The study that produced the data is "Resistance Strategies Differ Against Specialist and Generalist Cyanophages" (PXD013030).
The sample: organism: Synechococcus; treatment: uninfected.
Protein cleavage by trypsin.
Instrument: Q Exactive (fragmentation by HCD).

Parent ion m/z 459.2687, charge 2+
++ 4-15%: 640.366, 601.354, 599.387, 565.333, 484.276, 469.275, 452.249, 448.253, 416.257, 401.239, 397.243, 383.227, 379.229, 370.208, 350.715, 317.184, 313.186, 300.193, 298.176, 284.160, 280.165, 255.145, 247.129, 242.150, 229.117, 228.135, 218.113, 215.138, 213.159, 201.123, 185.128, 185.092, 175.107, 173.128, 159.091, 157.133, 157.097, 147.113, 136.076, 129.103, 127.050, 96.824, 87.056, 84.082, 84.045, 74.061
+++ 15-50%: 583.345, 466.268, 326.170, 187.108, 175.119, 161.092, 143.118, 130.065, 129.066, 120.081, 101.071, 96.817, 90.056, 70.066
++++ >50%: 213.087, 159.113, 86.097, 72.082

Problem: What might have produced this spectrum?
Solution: SVITTVVGAA - 99%

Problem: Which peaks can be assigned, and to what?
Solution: 72.082 (Imm-V) | 74.061 (Imm-T) | 86.097 (Imm-L/I) | 90.056 (y1) | 101.071 (internal-GA-CO) | 129.066 (internal-GA) | 129.103 (internal-VG-CO) | 157.097 (internal-VG) | 159.113 (a2) | 161.092 (y2) | 173.128 (internal-TV-CO) | 187.108 (b2) | 201.123 (internal-TV) | 213.159 (internal-VI) | 215.138 (internal-IT) | 218.113 (y3) | 228.135 (internal-VGA) | 300.193 (b3) | 317.184 (y4) | 383.227 (b4-H2O) | 401.239 (b4) | 484.276 (b5-H2O) | 583.345 (b6-H2O) | 601.354 (b6)

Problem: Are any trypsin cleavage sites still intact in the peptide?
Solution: None present.

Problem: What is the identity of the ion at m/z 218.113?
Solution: m/z 218.113 is identified as y3, representing the last 3 residues (GAA), charge 1+.